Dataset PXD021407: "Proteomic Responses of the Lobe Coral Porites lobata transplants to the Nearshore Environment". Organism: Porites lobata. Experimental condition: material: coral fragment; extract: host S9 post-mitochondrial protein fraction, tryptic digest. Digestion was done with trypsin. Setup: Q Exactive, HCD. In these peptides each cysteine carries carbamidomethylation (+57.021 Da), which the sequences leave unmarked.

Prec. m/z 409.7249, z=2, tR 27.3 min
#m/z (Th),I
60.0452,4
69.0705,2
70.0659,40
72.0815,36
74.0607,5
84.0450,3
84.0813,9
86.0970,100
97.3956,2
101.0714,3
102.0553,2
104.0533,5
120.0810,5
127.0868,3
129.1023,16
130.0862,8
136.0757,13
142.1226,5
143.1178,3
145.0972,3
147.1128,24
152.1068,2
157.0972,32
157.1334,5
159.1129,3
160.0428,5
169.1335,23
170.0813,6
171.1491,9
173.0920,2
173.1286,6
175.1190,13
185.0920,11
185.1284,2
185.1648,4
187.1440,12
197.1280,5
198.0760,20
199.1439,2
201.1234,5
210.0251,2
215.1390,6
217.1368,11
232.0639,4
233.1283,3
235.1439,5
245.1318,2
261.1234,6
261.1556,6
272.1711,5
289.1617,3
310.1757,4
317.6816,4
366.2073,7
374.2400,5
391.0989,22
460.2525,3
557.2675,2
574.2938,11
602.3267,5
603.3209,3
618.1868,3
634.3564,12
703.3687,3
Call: SPPYINK
Estimated confidence: 98%
Runners-up: -
Molecular formula: C38H59N9O11
Theoretical neutral mass: 817.4334 Da
Intensity explained: 50%
Bond coverage: 5 of 6
Matched peaks:
ion	m/z
y1	147.1128
y2	261.1556
y3	374.2400
y5	634.3564
y5 2+	317.6816
y6 2+	366.2073
b2	185.0920
y1-H2O	129.1023
y1-NH3	130.0862
a1	60.0452
a2	157.0972
PY-CO internal	233.1283
PY internal	261.1234
P immonium	70.0659
K-NH3 immonium	84.0813
L/I immonium	86.0970
Y immonium	136.0757